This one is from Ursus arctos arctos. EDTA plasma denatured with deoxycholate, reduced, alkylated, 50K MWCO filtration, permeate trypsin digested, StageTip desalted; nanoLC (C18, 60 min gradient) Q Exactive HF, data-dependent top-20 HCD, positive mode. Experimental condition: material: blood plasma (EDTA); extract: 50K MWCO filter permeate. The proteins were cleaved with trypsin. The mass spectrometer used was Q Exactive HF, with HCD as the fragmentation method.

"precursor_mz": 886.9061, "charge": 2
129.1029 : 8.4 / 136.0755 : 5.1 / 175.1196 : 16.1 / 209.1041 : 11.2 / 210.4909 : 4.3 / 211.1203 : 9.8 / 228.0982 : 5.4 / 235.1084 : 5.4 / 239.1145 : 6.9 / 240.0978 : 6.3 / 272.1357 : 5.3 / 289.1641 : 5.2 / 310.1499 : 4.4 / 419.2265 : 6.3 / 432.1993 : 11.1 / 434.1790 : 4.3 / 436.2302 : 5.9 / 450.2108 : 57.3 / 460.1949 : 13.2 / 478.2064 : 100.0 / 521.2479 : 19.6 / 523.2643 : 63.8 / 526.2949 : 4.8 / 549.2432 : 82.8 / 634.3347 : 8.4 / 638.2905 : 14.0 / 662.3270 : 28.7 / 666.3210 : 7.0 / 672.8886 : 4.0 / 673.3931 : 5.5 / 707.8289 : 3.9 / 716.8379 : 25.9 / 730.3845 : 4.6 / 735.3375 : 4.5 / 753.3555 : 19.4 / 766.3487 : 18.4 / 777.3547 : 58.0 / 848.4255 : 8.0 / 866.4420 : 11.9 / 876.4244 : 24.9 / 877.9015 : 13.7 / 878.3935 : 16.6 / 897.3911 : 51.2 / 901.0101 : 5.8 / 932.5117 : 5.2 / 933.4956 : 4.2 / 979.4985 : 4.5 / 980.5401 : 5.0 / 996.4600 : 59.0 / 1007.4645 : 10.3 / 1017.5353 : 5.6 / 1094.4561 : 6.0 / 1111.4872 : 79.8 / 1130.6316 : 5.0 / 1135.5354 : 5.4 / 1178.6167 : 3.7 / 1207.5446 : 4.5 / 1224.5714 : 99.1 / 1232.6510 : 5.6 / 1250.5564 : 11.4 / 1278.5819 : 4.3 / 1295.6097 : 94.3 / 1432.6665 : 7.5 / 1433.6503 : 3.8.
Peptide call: [-17.0265]-QQTHALDVMQDSFNR
Confidence: 99%
Formula: C74H113N23O26S | Monoisotopic mass: 1771.7948 Da | Error: +1.6 ppm | Intensity explained: 87% | Bonds covered: 13 of 14
Peak labels:
mz,ion
175.1196,y1
289.1641,y2
436.2302,y3
523.2643,y4
638.2905,y5
766.3487,y6
897.3911,y7
996.4600,y8
1111.4872,y9
1224.5714,y10
1295.6097,y11
1432.6665,y12
716.8379,y12^2
240.0978,b2
478.2064,b4
549.2432,b5
662.3270,b6
777.3547,b7
876.4244,b8
1007.4645,b9
1250.5564,b11
272.1357,y2-17
1094.4561,y9-17
1207.5446,y10-17
1278.5819,y11-17
707.8289,y12-18^2
460.1949,b4-18
450.2108,a4
521.2479,a5
634.3347,a6
848.4255,a8
877.9015,precursor-18^2
878.3935,precursor-17^2
209.1041,internal-HA
211.1203,internal-TH-28
235.1084,internal-SF
239.1145,internal-TH
310.1499,internal-THA